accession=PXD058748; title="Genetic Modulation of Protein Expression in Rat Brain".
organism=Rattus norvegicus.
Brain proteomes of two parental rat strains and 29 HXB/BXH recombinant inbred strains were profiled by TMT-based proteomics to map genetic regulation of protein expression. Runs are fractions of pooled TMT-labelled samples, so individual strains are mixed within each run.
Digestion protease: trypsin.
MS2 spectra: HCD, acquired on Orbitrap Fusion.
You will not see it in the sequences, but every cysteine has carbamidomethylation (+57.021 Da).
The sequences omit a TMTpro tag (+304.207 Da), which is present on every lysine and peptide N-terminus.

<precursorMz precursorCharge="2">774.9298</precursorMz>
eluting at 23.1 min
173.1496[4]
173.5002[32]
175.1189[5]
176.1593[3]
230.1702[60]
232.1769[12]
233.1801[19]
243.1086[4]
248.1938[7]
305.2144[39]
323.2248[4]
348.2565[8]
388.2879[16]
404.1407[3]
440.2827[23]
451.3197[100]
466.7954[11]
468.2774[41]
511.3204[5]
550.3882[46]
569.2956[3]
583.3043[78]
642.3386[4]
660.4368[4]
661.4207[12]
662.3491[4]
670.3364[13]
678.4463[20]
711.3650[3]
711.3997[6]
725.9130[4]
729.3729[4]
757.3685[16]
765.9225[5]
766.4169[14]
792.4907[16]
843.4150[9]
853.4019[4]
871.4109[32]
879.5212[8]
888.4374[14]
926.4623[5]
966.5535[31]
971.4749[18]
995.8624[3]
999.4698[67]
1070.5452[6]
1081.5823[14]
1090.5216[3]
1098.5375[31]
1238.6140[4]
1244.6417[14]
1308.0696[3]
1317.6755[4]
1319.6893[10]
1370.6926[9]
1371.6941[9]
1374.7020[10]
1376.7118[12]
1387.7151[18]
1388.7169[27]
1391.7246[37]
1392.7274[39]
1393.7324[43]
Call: YDSSNQVK
Assignment confidence: 99%
Not ruled out: -
Molecular formula: C55[13C]14H111N13[15N]4O22
Calculated mass: 1547.8441 Da
Precursor mass error: +0.6 ppm
Bond coverage: 7 of 7
Neutral mass: 1547.845 Da
Order not shown by the fragments: none
Matched peaks: 243.1086 is int(NQ); 305.2144 is whole tag; 404.1407 is int(DSSN); 440.2827 is a(1); 451.3197 is y(1); 468.2774 is b(1); 550.3882 is y(2); 583.3043 is b(2); 642.3386 is a(3); 660.4368 is y(3)-H2O; 661.4207 is y(3)-NH3; 670.3364 is b(3); 678.4463 is y(3); 729.3729 is a(4); 757.3685 is b(4); 765.9225 is parent-H2O 2+; 766.4169 is parent-NH3 2+; 792.4907 is y(4); 843.4150 is a(5); 853.4019 is b(5)-H2O; 871.4109 is b(5); 879.5212 is y(5); 966.5535 is y(6); 971.4749 is a(6); 999.4698 is b(6); 1070.5452 is a(7); 1081.5823 is y(7); 1098.5375 is b(7)